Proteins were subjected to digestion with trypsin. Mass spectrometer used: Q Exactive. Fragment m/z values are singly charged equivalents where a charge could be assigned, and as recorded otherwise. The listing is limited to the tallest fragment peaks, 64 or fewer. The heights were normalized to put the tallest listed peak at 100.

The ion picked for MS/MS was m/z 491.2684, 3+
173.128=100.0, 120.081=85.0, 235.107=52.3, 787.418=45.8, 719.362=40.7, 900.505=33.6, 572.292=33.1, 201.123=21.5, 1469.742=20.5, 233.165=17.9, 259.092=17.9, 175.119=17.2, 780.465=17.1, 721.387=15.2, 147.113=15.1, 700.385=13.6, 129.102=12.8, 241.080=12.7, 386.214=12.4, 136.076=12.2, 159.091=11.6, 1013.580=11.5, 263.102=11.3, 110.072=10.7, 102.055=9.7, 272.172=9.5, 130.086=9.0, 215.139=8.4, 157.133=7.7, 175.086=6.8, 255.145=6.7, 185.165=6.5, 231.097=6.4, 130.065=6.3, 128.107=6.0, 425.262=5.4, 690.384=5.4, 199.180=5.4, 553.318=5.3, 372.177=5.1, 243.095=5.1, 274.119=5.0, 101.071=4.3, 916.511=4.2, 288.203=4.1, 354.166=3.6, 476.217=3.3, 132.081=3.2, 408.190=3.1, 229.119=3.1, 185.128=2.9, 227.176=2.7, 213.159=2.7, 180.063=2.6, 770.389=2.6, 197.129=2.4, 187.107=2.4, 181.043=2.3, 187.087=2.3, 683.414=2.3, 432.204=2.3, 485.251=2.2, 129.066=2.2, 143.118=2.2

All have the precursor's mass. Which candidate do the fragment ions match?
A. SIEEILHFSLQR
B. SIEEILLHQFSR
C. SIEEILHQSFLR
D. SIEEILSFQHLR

D, sequence SIEEILSFQHLR.

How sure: confident
Peak labels: 175.12 is y1; 288.20 is y2; 425.26 is y3; 553.32 is y4; 700.39 is y5; 787.42 is y6; 900.51 is y7; 1013.58 is y8; 201.12 is b2; 572.29 is b5; 770.39 is y6-17; 173.13 is a2; 199.18 is internal IL-28; 227.18 is internal IL; 231.10 is internal EE-28; 235.11 is internal SF; 241.08 is internal EE-18; 259.09 is internal EE; 354.17 is internal IEE-18; 372.18 is internal IEE; 101.07 is immonium Q; 102.06 is immonium E; 110.07 is immonium H; 120.08 is immonium F